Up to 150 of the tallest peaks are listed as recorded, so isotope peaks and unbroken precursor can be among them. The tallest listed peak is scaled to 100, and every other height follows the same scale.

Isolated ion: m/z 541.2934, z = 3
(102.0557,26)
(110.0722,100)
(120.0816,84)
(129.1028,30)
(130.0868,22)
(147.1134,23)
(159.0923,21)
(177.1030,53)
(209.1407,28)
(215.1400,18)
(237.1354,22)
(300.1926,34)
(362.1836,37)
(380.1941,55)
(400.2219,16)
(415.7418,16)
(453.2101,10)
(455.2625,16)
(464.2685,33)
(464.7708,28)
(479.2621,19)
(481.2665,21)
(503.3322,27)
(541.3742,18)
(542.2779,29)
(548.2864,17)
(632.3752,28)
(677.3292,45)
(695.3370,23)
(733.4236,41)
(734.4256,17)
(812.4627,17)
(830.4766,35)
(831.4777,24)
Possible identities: {"EIHVSEPPTETVRK": "confident"}
Mods: none
Elemental formula: C70H116N20O24
Precursor error: +6.9 ppm
Bond coverage: 8 of 13
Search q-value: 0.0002
Protein: Alpha-2-macroglobulin (A2M, F6RI47)
Residues: 723-736
Order not fixed by the main ion series: E1-H3, S5-E6, T11-R13
Labelled peaks: {"110.0722": "H immonium", "380.1941": "b3", "677.3292": "b6-H2O", "733.4236": "y6", "362.1836": "b3-H2O", "830.4766": "y7", "464.2685": "y8²⁺", "129.1028": "y1-H2O", "209.1407": "internal-HV-CO", "632.3752": "y5", "464.7708": "y8²⁺ 13C", "503.3322": "y4", "102.0557": "a1", "831.4777": "y7 13C", "695.3370": "b6", "147.1134": "y1", "237.1354": "internal-HV", "130.0868": "y1-NH3", "479.2621": "b4", "215.1400": "a2", "548.2864": "b5-H2O", "734.4256": "y6 13C", "812.4627": "y7-H2O", "455.2625": "y8-H2O²⁺", "415.7418": "y7²⁺", "453.2101": "internal-HVSE"}

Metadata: Sample from Equus caballus. Sample details: material: synovial fluid; extract: ProteoMiner depleted. Digestion enzyme: trypsin. Measurements were performed with Q Exactive as the instrument.